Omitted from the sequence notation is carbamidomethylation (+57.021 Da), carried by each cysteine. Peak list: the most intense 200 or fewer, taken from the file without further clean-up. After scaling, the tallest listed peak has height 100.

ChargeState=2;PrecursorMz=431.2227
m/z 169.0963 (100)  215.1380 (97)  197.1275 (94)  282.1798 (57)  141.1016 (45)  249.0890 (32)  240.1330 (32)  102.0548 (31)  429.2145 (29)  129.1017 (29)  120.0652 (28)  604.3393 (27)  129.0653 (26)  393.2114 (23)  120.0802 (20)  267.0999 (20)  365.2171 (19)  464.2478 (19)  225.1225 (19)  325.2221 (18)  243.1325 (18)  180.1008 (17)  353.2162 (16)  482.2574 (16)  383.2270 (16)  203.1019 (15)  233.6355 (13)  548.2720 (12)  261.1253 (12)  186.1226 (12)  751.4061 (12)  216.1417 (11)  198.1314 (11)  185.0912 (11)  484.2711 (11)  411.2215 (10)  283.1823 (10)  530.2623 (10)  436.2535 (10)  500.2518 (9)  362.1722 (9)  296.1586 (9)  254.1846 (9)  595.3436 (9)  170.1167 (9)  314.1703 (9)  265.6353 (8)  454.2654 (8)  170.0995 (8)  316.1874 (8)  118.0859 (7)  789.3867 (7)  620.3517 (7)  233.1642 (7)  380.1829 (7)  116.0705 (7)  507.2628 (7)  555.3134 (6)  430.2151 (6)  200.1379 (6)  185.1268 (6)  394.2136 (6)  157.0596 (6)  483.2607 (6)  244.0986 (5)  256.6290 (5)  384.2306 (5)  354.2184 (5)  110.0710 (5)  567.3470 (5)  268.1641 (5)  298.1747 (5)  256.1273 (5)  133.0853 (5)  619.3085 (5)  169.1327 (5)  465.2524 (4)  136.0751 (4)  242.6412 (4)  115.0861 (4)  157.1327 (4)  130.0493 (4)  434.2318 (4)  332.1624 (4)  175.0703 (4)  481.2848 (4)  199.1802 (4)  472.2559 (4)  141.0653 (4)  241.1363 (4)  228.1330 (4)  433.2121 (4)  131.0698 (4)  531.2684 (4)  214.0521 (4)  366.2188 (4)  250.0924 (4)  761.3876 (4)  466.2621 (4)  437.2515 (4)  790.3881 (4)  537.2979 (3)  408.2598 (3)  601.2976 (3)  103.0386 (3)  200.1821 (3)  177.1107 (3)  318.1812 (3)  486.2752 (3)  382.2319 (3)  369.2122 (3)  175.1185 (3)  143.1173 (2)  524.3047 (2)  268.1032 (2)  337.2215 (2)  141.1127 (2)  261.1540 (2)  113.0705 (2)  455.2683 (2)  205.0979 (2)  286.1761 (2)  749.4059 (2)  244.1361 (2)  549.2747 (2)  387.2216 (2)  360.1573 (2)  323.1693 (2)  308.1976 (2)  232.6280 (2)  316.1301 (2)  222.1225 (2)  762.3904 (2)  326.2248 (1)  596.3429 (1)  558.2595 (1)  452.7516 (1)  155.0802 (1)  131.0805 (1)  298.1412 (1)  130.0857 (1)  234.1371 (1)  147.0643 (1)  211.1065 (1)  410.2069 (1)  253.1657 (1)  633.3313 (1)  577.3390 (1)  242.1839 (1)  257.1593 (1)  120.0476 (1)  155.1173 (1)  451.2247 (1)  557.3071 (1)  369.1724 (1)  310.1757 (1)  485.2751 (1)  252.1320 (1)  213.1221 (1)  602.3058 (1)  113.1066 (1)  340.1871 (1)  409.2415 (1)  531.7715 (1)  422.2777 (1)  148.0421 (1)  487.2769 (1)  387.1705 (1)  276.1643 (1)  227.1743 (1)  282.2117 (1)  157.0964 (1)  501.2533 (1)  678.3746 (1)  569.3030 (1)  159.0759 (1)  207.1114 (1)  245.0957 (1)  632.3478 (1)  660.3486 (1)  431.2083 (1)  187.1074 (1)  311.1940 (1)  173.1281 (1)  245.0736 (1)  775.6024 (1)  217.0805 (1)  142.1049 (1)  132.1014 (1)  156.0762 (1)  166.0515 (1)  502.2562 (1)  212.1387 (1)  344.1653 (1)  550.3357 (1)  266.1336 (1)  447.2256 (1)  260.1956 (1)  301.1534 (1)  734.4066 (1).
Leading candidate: EIAPALM[+15.9949]T
Reliability: secure
Mods: oxidation on M7; Formula: C37H64N8O13S; Calculated monoisotopic mass: 860.4314 Da; Precursor mass error: -0.6 ppm; Intensity explained: 45%; Backbone bonds with an ion: 6 of 7; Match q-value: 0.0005; From protein: Large ribosomal subunit protein uL5 (rplE, P12877); Organism: Bacillus subtilis; Observed mass: 860.431 Da; Order taken from the database: E1-I2
Peak assignments:
215.1380: a2
282.1798: internal IAP
249.0890: y2-H2O
240.1330: internal APA
102.0548: a1
429.2145: internal PALM[+15.9949]
120.0652: y1
393.2114: b4-H2O
267.0999: y2
464.2478: b5-H2O
225.1225: b2-H2O
243.1325: b2
353.2162: internal IAPA
482.2574: b5
383.2270: a4
203.1019: y2-CH4SO
548.2720: y5
216.1417: a2 iso1
484.2711: y5-CH4SO
411.2215: b4
283.1823: internal IAP iso1
530.2623: y5-H2O
362.1722: y3-H2O
296.1586: b3-H2O
595.3436: b6
314.1703: b3
454.2654: a5
316.1874: y3-CH4SO
380.1829: y3
555.3134: y6-CH4SO
430.2151: internal PALM[+15.9949] iso1
394.2136: b4-H2O iso1
483.2607: b5 iso1
384.2306: a4 iso1
354.2184: internal IAPA iso1
567.3470: a6
619.3085: y6
465.2524: b5-H2O iso1
332.1624: internal ALM[+15.9949]
241.1363: internal APA iso1
433.2121: y4-H2O
531.2684: y5-H2O iso1
250.0924: y2-H2O iso1
601.2976: y6-H2O
268.1032: y2 iso1
455.2683: a5 iso1
286.1761: a3
244.1361: b2 iso1
549.2747: y5 iso1
387.2216: y4-CH4SO
596.3429: b6 iso1
451.2247: y4
485.2751: y5-CH4SO iso1
602.3058: y6-H2O iso1
678.3746: b7-CH4SO

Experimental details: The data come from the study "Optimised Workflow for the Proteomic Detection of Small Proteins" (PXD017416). Derived from Bacillus subtilis subsp. subtilis str. 168. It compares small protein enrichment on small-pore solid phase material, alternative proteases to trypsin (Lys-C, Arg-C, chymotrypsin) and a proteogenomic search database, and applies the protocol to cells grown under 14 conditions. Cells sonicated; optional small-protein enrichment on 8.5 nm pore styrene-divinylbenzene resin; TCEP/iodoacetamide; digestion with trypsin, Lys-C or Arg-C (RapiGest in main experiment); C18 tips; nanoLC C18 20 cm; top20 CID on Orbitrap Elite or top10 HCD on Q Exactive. Recorded for this sample: strain: 168 trp+; material: cells (intracellular proteins); extract: Lys-C digest; method: Q Exactive, HCD. Digestion: trypsin. The method of fragmentation was HCD.